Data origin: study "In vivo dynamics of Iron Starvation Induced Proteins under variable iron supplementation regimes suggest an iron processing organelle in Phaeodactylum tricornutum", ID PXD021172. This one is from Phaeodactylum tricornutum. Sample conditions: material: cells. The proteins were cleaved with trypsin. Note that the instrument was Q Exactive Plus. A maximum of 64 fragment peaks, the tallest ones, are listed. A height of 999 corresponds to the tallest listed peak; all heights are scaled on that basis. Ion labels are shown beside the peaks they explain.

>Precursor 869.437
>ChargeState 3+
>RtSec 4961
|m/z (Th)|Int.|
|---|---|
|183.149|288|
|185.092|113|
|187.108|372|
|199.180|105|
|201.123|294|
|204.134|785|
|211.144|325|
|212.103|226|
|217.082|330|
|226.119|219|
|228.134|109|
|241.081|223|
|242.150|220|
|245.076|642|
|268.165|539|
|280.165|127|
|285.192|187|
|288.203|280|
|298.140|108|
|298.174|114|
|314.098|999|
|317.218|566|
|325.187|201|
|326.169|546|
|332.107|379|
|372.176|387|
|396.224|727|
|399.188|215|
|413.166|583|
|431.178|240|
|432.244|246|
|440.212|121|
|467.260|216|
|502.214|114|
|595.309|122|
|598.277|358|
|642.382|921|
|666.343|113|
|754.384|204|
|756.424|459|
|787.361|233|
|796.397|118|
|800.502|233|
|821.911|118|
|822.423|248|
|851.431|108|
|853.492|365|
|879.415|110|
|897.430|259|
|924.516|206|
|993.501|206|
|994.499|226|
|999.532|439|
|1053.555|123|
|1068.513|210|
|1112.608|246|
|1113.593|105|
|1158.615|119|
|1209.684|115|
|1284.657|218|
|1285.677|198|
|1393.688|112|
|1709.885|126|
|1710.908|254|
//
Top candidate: unknown